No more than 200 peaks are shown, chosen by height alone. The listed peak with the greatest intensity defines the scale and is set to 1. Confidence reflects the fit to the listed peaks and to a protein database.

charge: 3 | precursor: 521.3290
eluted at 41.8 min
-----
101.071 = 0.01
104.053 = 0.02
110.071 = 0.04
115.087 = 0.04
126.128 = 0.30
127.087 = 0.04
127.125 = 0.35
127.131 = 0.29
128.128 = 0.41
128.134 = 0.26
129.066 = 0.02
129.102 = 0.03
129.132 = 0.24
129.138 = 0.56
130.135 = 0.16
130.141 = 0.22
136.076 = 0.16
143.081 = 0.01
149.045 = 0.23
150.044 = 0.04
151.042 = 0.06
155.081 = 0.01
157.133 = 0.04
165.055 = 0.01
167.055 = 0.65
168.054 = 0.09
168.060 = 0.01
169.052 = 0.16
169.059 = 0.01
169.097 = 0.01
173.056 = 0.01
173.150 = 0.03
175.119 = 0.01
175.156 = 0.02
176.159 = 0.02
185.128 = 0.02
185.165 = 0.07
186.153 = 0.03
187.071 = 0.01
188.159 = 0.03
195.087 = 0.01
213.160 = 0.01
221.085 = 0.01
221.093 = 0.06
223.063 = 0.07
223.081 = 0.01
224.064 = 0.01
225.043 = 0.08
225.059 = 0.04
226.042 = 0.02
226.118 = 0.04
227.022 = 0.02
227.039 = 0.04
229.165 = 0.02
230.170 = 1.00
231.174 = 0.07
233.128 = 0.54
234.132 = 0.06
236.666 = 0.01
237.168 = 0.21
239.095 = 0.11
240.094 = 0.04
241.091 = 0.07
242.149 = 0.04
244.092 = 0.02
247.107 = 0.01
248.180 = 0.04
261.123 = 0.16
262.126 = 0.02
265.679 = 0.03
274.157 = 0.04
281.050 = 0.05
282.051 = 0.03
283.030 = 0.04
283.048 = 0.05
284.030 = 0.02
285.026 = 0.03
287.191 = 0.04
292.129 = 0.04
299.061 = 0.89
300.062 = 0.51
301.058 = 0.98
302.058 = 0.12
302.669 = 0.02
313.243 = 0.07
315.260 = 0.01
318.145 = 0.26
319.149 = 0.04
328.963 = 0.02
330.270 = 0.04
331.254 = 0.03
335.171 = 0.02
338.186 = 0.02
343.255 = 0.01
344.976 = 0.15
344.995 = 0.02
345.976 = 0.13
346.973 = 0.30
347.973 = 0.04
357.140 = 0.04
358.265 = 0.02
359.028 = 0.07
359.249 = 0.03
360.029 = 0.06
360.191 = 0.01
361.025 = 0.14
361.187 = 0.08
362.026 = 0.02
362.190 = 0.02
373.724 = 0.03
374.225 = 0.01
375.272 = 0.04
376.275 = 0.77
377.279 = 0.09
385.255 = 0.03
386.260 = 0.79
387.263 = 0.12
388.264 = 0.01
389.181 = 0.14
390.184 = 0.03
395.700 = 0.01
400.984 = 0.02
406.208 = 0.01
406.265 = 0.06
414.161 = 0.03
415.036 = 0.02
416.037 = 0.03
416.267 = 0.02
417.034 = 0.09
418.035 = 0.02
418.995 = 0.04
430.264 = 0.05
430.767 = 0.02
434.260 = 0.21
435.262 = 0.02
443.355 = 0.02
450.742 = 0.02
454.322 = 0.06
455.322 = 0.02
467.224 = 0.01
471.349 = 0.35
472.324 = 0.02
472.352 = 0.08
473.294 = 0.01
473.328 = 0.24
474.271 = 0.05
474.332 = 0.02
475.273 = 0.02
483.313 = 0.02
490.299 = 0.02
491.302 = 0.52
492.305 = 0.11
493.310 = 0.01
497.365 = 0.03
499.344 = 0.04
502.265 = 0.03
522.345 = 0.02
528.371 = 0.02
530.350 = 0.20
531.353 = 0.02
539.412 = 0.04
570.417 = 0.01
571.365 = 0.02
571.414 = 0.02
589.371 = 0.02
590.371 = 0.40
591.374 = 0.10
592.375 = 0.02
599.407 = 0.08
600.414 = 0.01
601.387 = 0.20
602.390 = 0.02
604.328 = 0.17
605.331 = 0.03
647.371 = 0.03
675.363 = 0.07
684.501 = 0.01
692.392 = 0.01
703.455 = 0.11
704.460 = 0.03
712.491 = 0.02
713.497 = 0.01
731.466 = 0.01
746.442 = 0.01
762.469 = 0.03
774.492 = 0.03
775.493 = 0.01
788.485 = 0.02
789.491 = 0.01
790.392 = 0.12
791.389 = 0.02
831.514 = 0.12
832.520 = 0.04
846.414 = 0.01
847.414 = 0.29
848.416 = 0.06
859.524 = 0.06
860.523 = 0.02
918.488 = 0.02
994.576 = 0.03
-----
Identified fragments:
intact tag 230.170
y1 376.275
tag reporter 129.138
y2 491.302
tag reporter 128.128
y3 590.371
b2 471.349
tag reporter 127.125
tag reporter 126.128
tag reporter 127.131
int. PYG 318.145
tag reporter 128.134
tag reporter 129.132
tag reporter 130.141
imm Y 136.076
tag reporter 130.135
int. PYGA 389.181
y6 831.514
y2 isotope 492.305
y4 703.455
y3 isotope 591.374
y1 isotope 377.279
b2 isotope 472.352
intact tag isotope 231.174
b6 859.524
b2-NH3 454.322
y2-NH3 474.271
b6++ 430.264
y6 isotope 832.520
int. YGA 292.129
int. GAL 242.149
int. PYG isotope 319.149
y1-NH3 359.249
y4 isotope 704.460
int. PYGAL 502.265
y7 994.576
y5 774.492
int. PYGA isotope 390.184
b2-NH3 isotope 455.322
y1-H2O 358.265
y3 2nd isotope 592.375
a2 443.355
y2-NH3 isotope 475.273
b6 isotope 860.523
b6++ isotope 430.767
b5 788.485
y5 isotope 775.493
b5 isotope 789.491
y2-H2O 473.294
y2 2nd isotope 493.310
b4 731.466
Putative peptide: LK(tmt)PYGALVDK(tmt)
How sure: confident, 99%
Not ruled out: none close
Theoretical neutral mass: 1560.9645 Da; Mass error: +0.4 ppm; Explained intensity: 41%; Source protein: Collagen alpha-1(VI) chain (COL6A1, P12109); Order not shown by the fragments: L1-K2

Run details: Species: Homo sapiens. Sample details: run type: fraction series; material: corneal stroma tissue (surgical lenticule); clinical group: myopia; tmt channels: low myopia (3 pools) and high myopia (3 pools); fraction: fraction 11. The proteins underwent trypsin digestion. The mass spectrometer used was Q Exactive, with HCD as the fragmentation method.